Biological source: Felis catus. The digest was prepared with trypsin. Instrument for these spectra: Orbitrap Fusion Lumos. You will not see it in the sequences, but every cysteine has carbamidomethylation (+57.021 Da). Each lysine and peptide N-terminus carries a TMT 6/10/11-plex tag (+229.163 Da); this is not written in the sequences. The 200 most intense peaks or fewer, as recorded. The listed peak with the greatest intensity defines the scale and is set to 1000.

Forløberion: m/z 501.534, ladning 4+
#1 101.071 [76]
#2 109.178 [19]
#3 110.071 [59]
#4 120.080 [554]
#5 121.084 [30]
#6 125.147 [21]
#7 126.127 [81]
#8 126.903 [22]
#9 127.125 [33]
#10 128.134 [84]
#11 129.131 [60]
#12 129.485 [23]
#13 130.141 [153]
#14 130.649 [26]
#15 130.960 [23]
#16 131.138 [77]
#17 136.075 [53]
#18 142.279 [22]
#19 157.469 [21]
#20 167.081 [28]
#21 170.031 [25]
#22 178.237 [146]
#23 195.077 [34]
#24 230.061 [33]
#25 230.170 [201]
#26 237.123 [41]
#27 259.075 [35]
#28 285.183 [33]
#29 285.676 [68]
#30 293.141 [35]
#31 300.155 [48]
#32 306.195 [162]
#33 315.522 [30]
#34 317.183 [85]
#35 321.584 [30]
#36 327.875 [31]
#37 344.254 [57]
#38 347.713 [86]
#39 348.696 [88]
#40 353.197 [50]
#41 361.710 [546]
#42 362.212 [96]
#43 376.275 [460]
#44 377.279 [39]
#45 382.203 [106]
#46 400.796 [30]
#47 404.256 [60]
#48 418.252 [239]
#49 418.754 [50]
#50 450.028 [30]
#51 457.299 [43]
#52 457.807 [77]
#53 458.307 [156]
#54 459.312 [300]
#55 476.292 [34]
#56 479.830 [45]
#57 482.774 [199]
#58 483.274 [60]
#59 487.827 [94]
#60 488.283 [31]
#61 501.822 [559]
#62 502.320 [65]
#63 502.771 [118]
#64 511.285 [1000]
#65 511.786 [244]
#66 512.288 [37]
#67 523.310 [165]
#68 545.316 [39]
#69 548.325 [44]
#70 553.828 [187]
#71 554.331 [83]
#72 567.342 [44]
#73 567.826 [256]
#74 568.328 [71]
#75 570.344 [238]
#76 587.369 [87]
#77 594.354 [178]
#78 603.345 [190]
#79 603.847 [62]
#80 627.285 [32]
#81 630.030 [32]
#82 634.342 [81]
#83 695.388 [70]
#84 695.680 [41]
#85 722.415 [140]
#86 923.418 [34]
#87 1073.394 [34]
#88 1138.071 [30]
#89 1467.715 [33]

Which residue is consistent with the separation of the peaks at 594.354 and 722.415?
The residue mass of glutamine (Q) is 128.059, which matches the gap of 128.061.

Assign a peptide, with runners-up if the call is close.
{"LNHQLEGLAFQM(ox)K": "99%"}

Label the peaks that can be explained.
Imm-Q: 101.071
Imm-H: 110.071
Imm-F: 120.080
Imm-F isotope: 121.084
reporter ion: 126.127
reporter ion: 127.125
reporter ion: 128.134
reporter ion: 129.131
reporter ion: 130.141
reporter ion: 131.138
tag ion: 230.170
internal LEG: 300.155
b4-NH3++: 353.197
b4++: 361.710
b4++ isotope: 362.212
y1: 376.275
y1 isotope: 377.279
b5++: 418.252
b5++ isotope: 418.754
b2: 457.299
y2-CH4SO: 459.312
b6++: 482.774
b6++ isotope: 483.274
b7++: 511.285
b7++ isotope: 511.786
b7++ 2nd isotope: 512.288
y2: 523.310
b8++: 567.826
b8++ isotope: 568.328
y3-CH4SO: 587.369
b3: 594.354
b9++: 603.345
b9++ isotope: 603.847
y3-NH3: 634.342
b4: 722.415

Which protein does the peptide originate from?
Apolipoprotein A-IV (APOA4, M3W955), residues 234 to 246.

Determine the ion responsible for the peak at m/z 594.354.
At m/z 594.354: b3, corresponding to the first 3 residues (LNH), charge 1+.

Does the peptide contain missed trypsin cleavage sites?
Count: 0.